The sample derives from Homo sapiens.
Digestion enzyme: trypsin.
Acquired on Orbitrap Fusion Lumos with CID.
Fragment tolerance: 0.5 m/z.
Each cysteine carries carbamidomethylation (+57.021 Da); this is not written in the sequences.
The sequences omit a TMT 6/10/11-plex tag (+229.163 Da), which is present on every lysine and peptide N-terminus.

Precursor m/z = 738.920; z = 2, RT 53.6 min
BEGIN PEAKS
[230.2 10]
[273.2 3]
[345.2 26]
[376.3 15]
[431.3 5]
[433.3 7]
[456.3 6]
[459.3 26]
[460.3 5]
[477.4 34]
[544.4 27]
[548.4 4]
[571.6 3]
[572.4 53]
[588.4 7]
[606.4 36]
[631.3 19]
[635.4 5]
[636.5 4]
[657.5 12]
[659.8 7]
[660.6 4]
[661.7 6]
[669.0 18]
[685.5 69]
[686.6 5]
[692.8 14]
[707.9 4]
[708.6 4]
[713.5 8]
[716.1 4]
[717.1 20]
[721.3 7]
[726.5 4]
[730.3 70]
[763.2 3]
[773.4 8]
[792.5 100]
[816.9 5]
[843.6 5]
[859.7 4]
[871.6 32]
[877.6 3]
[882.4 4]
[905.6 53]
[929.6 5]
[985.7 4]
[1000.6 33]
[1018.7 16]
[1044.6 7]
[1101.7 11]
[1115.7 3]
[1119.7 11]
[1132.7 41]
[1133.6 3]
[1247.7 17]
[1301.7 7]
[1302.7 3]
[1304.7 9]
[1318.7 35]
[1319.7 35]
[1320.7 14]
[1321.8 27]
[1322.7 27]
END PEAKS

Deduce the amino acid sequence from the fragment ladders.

With m/z 738.920 and charge 2+, the precursor has a neutral mass of 1475.825 Da.

The y series is read from the C-terminus and starts from water plus a proton (19.018):
y1 376.3: +357.3 = K(+229.16)
y2 477.4: +101.1 = T
y3 606.4: +129.0 = E
y ion 792.5: +186.1 = tentatively W, or A + D, or E + G, or S + V, order unknown
y ion 905.6: +113.1 = L/I
y ion 1018.7: +113.1 = L/I
y ion 1132.7: +114.0 = N
Spacing between the final y ion and MH+: 344.1 = D with the terminal +229.16

b ladder, read from the N-terminal end, beginning with a proton (1.007):
b1 345.2: +344.2 = D with the terminal +229.16
b2 459.3: +114.1 = N
b3 572.4: +113.1 = L/I
b4 685.5: +113.1 = L/I
b ion 871.6: +186.1 = tentatively W, or A + D, or E + G, or S + V, order unknown
b ion 1000.6: +129.0 = E
b ion 1101.7: +101.1 = T
Subtracting water and the last b ion from MH+: 357.1 = K(+229.16)

From these steps alone: DNLL{186.1}ETK. Any L could be I.

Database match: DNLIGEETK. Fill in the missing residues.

- GE: calculated 186.064, observed 186.1
Calculated mass 1475.824 Da; observed 1475.825 Da.

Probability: 0.99
Fragment ions:
y1 +K: 376.3
y2 +T: 477.4
y3 +E: 606.4
y5 +GE: 792.5
y6 +I: 905.6
y7 +L: 1018.7
y8 +N: 1132.7
b1 +D: 345.2
b2 +N: 459.3
b3 +L: 572.4
b4 +I: 685.5
b6 +GE: 871.6
b7 +E: 1000.6
b8 +T: 1101.7
y3-18: 588.4
y8-17: 1115.7
a2: 431.3
a3: 544.4
a4: 657.5
a6: 843.6
precursor-18^2: 730.3
b4 M+1: 686.6
y8 M+1: 1133.6